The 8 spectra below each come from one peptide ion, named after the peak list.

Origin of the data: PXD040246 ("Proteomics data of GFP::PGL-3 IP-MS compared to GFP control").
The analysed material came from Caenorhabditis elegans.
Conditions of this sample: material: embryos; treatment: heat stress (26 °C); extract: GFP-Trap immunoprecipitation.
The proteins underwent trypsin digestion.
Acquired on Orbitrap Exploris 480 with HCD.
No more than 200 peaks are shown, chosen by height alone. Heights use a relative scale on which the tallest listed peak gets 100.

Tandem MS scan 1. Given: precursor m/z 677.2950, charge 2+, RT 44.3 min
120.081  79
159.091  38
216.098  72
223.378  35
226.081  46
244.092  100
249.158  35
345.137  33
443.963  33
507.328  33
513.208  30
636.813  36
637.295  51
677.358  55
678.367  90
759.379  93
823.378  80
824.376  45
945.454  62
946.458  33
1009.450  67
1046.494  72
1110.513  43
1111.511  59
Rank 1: NETWWM[+15.9949]DVTR [90%]
Peak identities:
637.295 → y5
823.378 → y6
1009.450 → y7
1110.513 → y8
244.092 → b2
345.137 → b3
759.379 → y6-64
945.454 → y7-64
226.081 → b2-18
513.208 → b4-18
216.098 → a2
159.091 → imm W
824.376 → y6 M+1
946.458 → y7-64 M+1
1111.511 → y8 M+1

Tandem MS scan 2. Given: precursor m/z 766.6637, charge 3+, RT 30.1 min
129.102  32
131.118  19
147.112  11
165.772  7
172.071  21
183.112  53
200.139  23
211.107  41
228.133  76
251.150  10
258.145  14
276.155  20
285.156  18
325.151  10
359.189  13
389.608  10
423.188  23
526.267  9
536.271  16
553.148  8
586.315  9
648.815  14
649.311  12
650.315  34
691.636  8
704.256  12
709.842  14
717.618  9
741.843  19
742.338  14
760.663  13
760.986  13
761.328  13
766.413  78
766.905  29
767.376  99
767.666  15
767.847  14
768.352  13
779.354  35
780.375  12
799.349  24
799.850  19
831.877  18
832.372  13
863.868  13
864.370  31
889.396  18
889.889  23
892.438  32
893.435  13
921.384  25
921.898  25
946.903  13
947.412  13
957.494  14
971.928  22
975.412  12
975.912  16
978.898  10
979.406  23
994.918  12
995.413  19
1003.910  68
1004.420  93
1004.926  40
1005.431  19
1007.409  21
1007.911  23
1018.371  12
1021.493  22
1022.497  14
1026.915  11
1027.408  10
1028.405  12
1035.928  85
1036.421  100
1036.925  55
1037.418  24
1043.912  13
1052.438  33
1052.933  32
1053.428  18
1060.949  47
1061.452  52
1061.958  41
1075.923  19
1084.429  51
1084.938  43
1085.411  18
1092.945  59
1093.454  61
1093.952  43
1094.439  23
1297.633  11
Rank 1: INGGDDEDADM[+15.9949]KELENLM[+15.9949]EK [99%]
Peak identities:
147.112 → y1
276.155 → y2
423.188 → y3
536.271 → y4
650.315 → y5
779.354 → y6
892.438 → y7
1021.493 → y8
648.815 → y10(2+)
741.843 → y12(2+)
799.349 → y13(2+)
863.868 → y14(2+)
921.384 → y15(2+)
978.898 → y16(2+)
1007.409 → y17(2+)
1035.928 → y18(2+)
1092.945 → y19(2+)
228.133 → b2
285.156 → b3
129.102 → y1-18
258.145 → y2-18
359.189 → y3-64
586.315 → y5-64
709.842 → y12-64(2+)
831.877 → y14-64(2+)
946.903 → y16-64(2+)
975.412 → y17-64(2+)
1026.915 → y18-18(2+)
1060.949 → y19-64(2+)
1084.429 → y19-17(2+)
211.107 → b2-17
325.151 → b4-17
200.139 → a2
760.663 → precursor-18(3+)
760.986 → precursor-17(3+)
172.071 → int NG
649.311 → y10(2+) M+1
761.328 → precursor-17(3+) M+1
799.850 → y13(2+) M+1
832.372 → y14-64(2+) M+1
893.435 → y7 M+1
947.412 → y16-64(2+) M+1
975.912 → y17-64(2+) M+1
979.406 → y16(2+) M+1
1007.911 → y17(2+) M+1
1022.497 → y8 M+1
1027.408 → y18-18(2+) M+1
1036.421 → y18(2+) M+1
1036.925 → y18(2+) M+2
1037.418 → y18(2+) M+3
1061.452 → y19-64(2+) M+1
1061.958 → y19-64(2+) M+2
1084.938 → y19-17(2+) M+1
1093.454 → y19(2+) M+1
1093.952 → y19(2+) M+2

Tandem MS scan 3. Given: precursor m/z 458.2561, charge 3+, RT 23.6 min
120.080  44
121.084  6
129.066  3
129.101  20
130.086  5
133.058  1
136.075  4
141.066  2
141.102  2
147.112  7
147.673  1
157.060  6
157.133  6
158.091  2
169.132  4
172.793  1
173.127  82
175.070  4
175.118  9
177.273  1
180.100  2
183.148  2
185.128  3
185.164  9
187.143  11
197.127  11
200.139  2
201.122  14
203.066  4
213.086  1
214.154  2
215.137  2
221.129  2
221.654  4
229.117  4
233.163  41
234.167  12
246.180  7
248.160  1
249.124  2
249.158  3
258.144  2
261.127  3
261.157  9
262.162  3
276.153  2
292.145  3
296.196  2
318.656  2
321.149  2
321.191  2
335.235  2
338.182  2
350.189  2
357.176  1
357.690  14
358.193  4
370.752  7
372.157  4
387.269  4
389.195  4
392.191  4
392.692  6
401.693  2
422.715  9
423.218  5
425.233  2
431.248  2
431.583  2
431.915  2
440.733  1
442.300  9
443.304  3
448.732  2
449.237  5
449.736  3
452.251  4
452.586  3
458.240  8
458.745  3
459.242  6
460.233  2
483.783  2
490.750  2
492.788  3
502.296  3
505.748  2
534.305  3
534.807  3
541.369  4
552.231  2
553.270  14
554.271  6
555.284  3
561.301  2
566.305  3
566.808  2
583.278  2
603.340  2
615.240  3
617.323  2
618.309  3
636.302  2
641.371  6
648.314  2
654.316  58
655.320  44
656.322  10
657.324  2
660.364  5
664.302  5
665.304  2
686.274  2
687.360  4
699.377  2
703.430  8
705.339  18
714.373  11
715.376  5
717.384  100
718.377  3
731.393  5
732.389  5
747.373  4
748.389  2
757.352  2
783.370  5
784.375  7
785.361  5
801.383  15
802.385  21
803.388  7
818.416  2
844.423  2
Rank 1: QIM[+15.9949]EDAKVPVVK [99%]
Peak identities:
147.112 → y1
246.180 → y2
173.127 → y3(2+)
442.300 → y4
221.654 → y4(2+)
541.369 → y5
335.235 → y6(2+)
370.752 → y7(2+)
492.788 → y9(2+)
566.305 → y10(2+)
129.101 → y1-18
130.086 → y1-17
483.783 → y9-18(2+)
534.305 → y10-64(2+)
372.157 → b3-17
615.240 → b5-18
686.274 → b6-18
505.748 → b9-18(2+)
555.284 → b10-18(2+)
214.154 → a2
452.251 → precursor-18(3+)
443.304 → y4 M+1
452.586 → precursor-18(3+) M+1
534.807 → y10-64(2+) M+1
566.808 → y10(2+) M+1

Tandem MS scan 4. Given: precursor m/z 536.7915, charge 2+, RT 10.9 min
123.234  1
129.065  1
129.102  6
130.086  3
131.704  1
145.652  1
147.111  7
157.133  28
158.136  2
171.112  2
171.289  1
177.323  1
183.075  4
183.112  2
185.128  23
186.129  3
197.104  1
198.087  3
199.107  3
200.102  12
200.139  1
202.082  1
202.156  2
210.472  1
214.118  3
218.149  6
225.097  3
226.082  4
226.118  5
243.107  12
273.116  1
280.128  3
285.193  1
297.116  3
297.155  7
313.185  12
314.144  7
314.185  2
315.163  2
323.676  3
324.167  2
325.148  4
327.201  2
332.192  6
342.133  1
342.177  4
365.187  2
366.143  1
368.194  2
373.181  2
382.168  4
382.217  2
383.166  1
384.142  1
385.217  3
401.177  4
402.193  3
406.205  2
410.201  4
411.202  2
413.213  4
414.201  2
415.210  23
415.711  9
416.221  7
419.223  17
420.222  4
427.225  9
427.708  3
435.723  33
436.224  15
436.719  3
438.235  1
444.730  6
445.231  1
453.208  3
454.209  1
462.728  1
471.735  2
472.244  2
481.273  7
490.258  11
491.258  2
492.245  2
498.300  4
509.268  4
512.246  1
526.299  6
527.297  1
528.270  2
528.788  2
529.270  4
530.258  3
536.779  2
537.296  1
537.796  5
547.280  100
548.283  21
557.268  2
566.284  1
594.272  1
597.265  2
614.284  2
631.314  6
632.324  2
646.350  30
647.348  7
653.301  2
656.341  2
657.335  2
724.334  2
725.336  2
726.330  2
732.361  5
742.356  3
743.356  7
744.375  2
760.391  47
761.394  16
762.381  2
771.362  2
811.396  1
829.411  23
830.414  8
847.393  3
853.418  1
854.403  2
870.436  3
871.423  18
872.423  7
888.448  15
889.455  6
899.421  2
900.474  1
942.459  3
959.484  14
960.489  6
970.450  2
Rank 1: LAQNVGASNAK [99%]
Peak identities:
147.111 → y1
218.149 → y2
332.192 → y3
419.223 → y4
490.258 → y5
547.280 → y6
646.350 → y7
323.676 → y7(2+)
760.391 → y8
888.448 → y9
444.730 → y9(2+)
959.484 → y10
185.128 → b2
313.185 → b3
427.225 → b4
526.299 → b5
129.102 → y1-18
130.086 → y1-17
200.139 → y2-18
315.163 → y3-17
402.193 → y4-17
472.244 → y5-18
529.270 → y6-18
530.258 → y6-17
743.356 → y8-17
870.436 → y9-18
871.423 → y9-17
435.723 → y9-18(2+)
942.459 → y10-17
471.735 → y10-17(2+)
410.201 → b4-17
509.268 → b5-17
566.284 → b6-17
157.133 → a2
285.193 → a3
498.300 → a5
528.270 → precursor-17(2+)
129.065 → int GA
200.102 → int AQ
202.082 → int SN
214.118 → int NV
243.107 → int QN
273.116 → int ASN
314.144 → int AQN
342.177 → int QNV
413.213 → int AQNV
158.136 → a2 M+1
186.129 → b2 M+1
411.202 → b4-17 M+1
436.224 → y9-18(2+) M+1
445.231 → y9(2+) M+1
491.258 → y5 M+1
548.283 → y6 M+1
647.348 → y7 M+1
761.394 → y8 M+1
872.423 → y9-17 M+1
889.455 → y9 M+1
960.489 → y10 M+1

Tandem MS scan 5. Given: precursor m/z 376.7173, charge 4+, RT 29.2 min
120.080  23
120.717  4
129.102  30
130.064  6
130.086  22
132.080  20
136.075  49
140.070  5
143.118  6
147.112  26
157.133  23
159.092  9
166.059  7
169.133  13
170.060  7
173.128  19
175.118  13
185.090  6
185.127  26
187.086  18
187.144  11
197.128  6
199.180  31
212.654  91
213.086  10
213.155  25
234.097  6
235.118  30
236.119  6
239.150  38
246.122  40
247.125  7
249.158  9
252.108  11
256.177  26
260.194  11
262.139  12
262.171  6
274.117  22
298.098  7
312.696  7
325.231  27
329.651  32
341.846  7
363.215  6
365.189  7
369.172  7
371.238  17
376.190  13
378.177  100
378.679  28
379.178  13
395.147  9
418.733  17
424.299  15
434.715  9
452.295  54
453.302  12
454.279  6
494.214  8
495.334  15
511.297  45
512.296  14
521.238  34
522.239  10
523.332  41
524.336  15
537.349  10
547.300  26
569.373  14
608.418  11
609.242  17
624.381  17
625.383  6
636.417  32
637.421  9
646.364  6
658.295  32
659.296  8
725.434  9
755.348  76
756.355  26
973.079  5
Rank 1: VRPVALIPHC[+57.0215]VDK [99%]
Peak identities:
147.112 → y1
262.139 → y2
521.238 → y4
658.295 → y5
329.651 → y5(2+)
755.348 → y6
434.715 → y7(2+)
256.177 → b2
452.295 → b4
523.332 → b5
262.171 → b5(2+)
636.417 → b6
129.102 → y1-18
130.086 → y1-17
369.172 → y6-18(2+)
239.150 → b2-17
120.080 → b2-17(2+)
325.231 → a3
424.299 → a4
608.418 → a6
395.147 → int PHC[+57.0215]
494.214 → int PHC[+57.0215]V
609.242 → int PHC[+57.0215]VD
453.302 → b4 M+1
522.239 → y4 M+1
524.336 → b5 M+1
637.421 → b6 M+1
659.296 → y5 M+1
756.355 → y6 M+1

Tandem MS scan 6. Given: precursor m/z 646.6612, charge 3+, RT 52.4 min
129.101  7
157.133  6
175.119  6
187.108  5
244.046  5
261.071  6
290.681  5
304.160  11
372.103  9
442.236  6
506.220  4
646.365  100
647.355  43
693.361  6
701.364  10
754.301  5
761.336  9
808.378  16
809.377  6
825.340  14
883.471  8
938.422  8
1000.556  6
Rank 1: KLC[+57.0215]ADIISVLAM[+15.9949]TSDER [90%]
Peak identities:
175.119 → y1
304.160 → y2
506.220 → y4
754.301 → y6
825.340 → y7
938.422 → y8
701.364 → b6
1000.556 → b9
883.471 → b8-18
442.236 → b8-18(2+)
187.108 → int SV

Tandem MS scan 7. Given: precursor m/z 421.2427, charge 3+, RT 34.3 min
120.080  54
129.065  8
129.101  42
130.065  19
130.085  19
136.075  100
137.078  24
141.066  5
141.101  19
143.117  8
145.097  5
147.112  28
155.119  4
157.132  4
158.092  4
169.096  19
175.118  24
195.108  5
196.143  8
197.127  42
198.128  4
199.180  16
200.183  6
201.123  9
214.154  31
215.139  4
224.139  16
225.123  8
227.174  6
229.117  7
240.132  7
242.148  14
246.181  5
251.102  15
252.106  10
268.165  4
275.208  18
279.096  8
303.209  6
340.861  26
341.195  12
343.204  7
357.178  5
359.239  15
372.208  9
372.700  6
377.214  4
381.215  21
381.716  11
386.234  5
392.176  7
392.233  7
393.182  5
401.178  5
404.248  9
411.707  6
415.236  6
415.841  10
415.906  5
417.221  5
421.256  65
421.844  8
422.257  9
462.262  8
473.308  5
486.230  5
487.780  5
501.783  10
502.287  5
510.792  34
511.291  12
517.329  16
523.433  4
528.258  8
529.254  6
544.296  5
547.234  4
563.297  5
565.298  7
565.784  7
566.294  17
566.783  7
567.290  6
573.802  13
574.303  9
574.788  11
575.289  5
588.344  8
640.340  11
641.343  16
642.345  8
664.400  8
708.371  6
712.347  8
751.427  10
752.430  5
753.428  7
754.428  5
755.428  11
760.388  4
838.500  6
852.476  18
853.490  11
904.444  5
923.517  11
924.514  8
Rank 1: QLPATSFLEKK [99%]
Peak identities:
147.112 → y1
275.208 → y2
404.248 → y3
517.329 → y4
664.400 → y5
751.427 → y6
852.476 → y7
923.517 → y8
462.262 → y8(2+)
510.792 → y9(2+)
340.861 → y9(3+)
242.148 → b2
129.101 → y1-18
130.085 → y1-17
386.234 → y3-18
501.783 → y9-18(2+)
224.139 → b2-18
225.123 → b2-17
392.233 → b4-18
214.154 → a2
415.236 → precursor-18(3+)
357.178 → int PATS
120.080 → imm F
341.195 → y9(3+) M+1
502.287 → y9-18(2+) M+1
511.291 → y9(2+) M+1
752.430 → y6 M+1
924.514 → y8 M+1

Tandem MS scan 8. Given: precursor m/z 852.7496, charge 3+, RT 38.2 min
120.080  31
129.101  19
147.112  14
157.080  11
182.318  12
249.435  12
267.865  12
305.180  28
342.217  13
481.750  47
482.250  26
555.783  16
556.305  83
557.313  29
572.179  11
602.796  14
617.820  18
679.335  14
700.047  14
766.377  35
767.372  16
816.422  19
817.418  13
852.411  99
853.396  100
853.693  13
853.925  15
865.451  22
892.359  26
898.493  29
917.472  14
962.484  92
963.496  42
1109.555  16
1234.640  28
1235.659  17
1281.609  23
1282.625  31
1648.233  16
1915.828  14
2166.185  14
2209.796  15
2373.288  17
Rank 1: KNVDVPYTADTAGDFPVSM[+15.9949]QVSAK [99%]
Peak identities:
147.112 → y1
305.180 → y3
679.335 → y6
766.377 → y7
865.451 → y8
962.484 → y9
481.750 → y9(2+)
1109.555 → y10
1281.609 → y12
342.217 → b3
556.305 → b5
816.422 → b7
917.472 → b8
602.796 → b11(2+)
129.101 → y1-18
898.493 → y9-64
120.080 → imm F
482.250 → y9(2+) M+1
557.313 → b5 M+1